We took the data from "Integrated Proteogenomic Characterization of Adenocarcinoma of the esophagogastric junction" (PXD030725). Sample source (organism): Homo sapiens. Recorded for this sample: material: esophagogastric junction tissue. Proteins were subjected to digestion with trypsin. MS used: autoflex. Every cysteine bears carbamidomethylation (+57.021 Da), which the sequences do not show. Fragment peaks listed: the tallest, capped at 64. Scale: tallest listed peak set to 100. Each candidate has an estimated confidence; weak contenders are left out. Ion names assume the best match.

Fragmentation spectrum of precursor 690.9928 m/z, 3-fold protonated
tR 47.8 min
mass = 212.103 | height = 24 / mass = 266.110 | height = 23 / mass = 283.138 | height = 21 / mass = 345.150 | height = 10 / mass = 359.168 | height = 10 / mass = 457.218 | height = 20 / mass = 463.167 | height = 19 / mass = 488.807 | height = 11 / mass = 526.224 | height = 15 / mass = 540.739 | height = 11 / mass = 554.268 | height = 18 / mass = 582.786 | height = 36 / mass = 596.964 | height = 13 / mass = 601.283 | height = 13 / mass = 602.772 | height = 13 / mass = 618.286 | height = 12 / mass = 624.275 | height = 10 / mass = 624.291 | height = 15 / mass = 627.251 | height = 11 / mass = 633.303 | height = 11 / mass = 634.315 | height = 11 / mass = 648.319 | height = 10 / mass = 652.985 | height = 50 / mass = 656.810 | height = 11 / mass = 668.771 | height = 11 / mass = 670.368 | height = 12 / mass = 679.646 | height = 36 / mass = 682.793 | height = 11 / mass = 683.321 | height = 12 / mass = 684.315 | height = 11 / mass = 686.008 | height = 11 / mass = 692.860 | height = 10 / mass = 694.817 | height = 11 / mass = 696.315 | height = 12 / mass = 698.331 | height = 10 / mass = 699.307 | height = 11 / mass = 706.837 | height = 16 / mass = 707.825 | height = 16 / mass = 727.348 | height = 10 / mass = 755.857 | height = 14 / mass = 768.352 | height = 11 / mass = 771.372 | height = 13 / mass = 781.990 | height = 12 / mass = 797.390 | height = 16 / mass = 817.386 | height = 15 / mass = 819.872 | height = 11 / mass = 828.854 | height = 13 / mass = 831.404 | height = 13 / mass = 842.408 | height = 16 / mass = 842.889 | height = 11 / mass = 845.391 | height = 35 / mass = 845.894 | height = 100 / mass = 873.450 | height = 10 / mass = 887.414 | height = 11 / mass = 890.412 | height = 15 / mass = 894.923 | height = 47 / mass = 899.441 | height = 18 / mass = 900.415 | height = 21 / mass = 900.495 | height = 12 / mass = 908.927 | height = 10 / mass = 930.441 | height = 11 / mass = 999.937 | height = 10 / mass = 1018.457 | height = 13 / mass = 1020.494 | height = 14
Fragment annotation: 601.283: y(5) | 771.372: y(7) +GL | 842.408: y(8) +A | 899.441: y(9) +G | 582.786: y(11)++ +HQ | 633.303: y(12)++ +T | 706.837: y(13)++ +F | 845.391: y(15)++ +YN | 894.923: y(16)++ +V | 930.441: y(17)++ +A | 652.985: y(18)+++ +P | 212.103: b(2) +NP | 283.138: b(3) +A | 908.927: b(17)++ | 624.291: y(12)-H2O++ | 698.331: y(13)-NH3++ | 266.110: b(3)-NH3 | 890.412: b(8)-NH3 | 727.348: b(14)-NH3++ | 900.415: b(17)-NH3++ | 526.224: YNFT internal
Candidate peptides: {"NPAVYNFTHQGAGLNMTVH": "99%"}
Modified residues: none
Molecular formula: C91H135N27O27S
Calculated mass: 2069.9741 Da
Explained intensity: 40%
Taxon: Homo sapiens
Precursor neutral mass: 2069.957 Da
Peptide ends: one end was not made by the enzyme
Residues the ladder does not order: Y5-N6, H9-Q10, G13-L14, N15-T17, V18-H19